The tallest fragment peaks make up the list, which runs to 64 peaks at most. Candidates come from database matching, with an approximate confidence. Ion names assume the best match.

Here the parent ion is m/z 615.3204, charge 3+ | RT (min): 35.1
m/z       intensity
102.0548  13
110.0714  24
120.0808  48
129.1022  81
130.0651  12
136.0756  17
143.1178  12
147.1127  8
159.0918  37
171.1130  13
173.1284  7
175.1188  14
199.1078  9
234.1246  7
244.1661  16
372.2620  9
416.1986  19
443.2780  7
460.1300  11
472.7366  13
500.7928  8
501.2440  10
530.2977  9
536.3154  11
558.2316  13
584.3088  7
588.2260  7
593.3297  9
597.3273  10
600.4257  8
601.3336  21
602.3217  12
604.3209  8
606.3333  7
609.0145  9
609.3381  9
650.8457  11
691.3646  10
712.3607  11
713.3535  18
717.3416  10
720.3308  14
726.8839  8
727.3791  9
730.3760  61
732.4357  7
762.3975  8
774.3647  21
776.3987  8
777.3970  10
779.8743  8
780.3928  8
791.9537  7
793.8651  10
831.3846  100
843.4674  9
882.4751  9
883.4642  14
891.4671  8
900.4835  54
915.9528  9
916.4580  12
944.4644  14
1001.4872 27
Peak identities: 102.0548 imm E, 120.0808 imm F, 129.1022 y1-H2O, 143.1178 int. LG-CO, 147.1127 y1, 171.1130 int. LG, 244.1661 y2, 372.2620 y3, 416.1986 y8++, 472.7366 y9++, 501.2440 y10++, 530.2977 b4, 584.3088 b5-NH3, 601.3336 b5, 602.3217 y5, 712.3607 b6-H2O, 713.3535 b6-NH3, 717.3416 y6, 730.3760 b6, 774.3647 y7, 831.3846 y8, 843.4674 b7, 882.4751 b8-H2O, 883.4642 b8-NH3, 900.4835 b8, 944.4644 y9, 1001.4872 y10
Match: [+26.0157]-KDIFAELGLGGDDDKPK (toss-up)
Measured neutral mass: 1842.939 Da

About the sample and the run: Organism(s): Akkermansia muciniphila ATCC BAA-835. The sample: strain: MucT (ATCC BAA-835); material: cells; medium: basal medium; treatment: vehicle control; time: 21 h. Peptides were generated by digestion with trypsin. Instrument and fragmentation method: Orbitrap Exploris 480, HCD.